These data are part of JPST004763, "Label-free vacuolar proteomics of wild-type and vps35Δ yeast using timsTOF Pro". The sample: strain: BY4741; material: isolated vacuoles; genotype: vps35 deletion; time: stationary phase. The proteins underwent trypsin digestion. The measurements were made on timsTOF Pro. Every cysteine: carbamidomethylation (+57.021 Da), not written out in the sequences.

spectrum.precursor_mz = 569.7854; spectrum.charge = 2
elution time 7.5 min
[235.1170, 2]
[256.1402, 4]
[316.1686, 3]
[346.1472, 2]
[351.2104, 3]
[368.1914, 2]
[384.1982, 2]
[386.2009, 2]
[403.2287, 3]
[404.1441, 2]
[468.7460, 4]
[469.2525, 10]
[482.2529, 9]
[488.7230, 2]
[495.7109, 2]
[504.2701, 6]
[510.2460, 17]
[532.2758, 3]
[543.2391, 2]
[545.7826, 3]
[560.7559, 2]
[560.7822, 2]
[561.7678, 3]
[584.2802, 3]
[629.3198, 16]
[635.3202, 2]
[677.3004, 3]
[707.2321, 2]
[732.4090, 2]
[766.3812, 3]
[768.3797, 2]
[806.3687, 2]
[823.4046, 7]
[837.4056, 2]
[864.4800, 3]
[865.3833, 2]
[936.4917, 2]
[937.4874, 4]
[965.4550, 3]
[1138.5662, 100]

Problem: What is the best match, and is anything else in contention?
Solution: MAIGHPEQQK (almost certain, 99%)

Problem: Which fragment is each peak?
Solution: b3 = 316.1686, y3-NH3 = 386.2009, y3 = 403.2287, y8++ = 468.7460, a5 = 482.2529, y9++ = 504.2701, b5 = 510.2460, y4 = 532.2758, precursor-H2O++ = 560.7822, y5 = 629.3198, y6 = 766.3812, y7-NH3 = 806.3687, y7 = 823.4046, y8 = 936.4917, precursor = 1138.5662

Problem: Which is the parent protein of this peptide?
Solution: Regulator of V-ATPase in vacuolar membrane protein 1 (RAV1, P47104), residues 988 to 997.

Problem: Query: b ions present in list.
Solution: b3 and b5.

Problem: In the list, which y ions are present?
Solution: y3, y4, y5, y6, y7, y8 and y9.